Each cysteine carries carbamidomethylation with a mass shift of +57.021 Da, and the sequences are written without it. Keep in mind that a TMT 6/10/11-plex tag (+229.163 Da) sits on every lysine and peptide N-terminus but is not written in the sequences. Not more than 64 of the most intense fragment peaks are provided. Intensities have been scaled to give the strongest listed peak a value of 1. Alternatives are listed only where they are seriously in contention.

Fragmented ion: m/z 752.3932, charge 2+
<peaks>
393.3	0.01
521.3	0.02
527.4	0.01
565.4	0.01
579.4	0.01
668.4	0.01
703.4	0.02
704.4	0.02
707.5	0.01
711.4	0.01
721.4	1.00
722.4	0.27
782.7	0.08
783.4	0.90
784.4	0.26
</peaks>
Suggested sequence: YQFDPPGPPTR
Assignment confidence: 99%
Elemental formula: C67[13C]4H103N16[15N]O19; Mass error: -0.1 ppm; Matched intensity: 93%; Species: Mus musculus; Order not fixed by the main ion series: Y1-D4, P5-R11
Marked peaks: 703.4 = y7-18, 721.4 = y7, 722.4 = y7 M+1, 783.4 = b4, 784.4 = b4 M+1

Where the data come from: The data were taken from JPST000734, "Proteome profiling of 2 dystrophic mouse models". Sample from Mus musculus. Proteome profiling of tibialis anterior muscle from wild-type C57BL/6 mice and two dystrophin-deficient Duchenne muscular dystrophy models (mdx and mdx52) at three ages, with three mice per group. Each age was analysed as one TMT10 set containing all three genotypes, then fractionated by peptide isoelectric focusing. The sample: strain: C57BL/6 background; material: tibialis anterior muscle; health: mixed: healthy and Duchenne muscular dystrophy models; time: 80 weeks of age; multiplexed genotypes: wild type, mdx, mdx52 (3 mice each). Proteins were cut into peptides with trypsin. Spectra from Q Exactive, fragmentation method CID. Low-resolution MS/MS; allow 0.5 m/z on fragment masses.